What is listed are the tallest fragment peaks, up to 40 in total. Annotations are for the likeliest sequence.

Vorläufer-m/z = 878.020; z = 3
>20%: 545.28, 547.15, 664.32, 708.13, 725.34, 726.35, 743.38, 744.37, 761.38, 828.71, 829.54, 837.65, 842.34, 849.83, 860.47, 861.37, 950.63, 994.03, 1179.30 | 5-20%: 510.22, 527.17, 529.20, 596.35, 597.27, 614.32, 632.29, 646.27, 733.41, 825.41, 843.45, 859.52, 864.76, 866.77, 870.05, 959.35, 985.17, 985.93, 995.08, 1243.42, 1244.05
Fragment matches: y14(2+) at 837.65 | y17(2+) at 994.03 | y16(2+) at 950.63 | b13(2+) at 708.13 | b21(2+) at 1179.30 | b9 at 959.35 | b7 at 733.41 | b6 at 646.27
Call: ENESGESPEPTQEGNEDRNEQQE
Conf.: tentative
Neutral mass: 2631.038 Da

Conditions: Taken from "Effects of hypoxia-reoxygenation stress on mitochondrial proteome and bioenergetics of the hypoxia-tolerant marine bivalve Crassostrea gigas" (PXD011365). Sample from Magallana gigas. Conditions of this sample: material: gill mitochondria; extract: phosphoprotein-enriched mitochondrial proteins. Protease: trypsin. The fragment scans are low resolution (about ±0.5 m/z).